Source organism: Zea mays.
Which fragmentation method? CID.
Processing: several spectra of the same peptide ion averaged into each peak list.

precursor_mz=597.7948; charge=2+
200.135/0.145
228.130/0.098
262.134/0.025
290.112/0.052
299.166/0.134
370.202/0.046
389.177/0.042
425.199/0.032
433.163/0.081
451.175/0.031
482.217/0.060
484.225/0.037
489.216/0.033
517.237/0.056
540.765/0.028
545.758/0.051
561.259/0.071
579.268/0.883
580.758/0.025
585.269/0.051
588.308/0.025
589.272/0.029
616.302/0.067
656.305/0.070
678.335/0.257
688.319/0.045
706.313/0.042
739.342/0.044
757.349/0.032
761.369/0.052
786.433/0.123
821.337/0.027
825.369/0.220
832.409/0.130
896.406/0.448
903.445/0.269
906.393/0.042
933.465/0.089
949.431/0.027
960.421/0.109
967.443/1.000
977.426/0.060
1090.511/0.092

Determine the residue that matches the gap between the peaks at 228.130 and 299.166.
Subtraction gives 71.036, which matches the residue mass of alanine (A) (71.037).

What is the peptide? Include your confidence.
1) NIAAM[Oxidation]VPGYDK	99%

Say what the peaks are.
  262.134 y2
  425.199 y3
  482.217 y4
  579.268 y5
  678.335 y6
  825.369 y7
  896.406 y8
  967.443 y9
  484.225 y9^2
  540.765 y10^2
  228.130 b2
  299.166 b3
  370.202 b4
  517.237 b5
  616.302 b6
  561.259 y5-H2O
  761.369 y7-CH4SO
  832.409 y8-CH4SO
  903.445 y9-CH4SO
  949.431 y9-H2O
  200.135 a2
  588.308 a6
  589.272 prec-NH3^2
  290.112 int(AAM[Oxidation])
  389.177 int(AAM[Oxidation]V)
  433.163 int(PGYD)

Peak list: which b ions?
b2, b3, b4, b5 and b6.

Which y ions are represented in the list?
y2, y3, y4, y5, y6, y7, y8, y9 and y10.

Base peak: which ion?
Ion: y9. m/z: 967.443. Corresponds to the last 9 residues (AAMVPGYDK), charge 1+.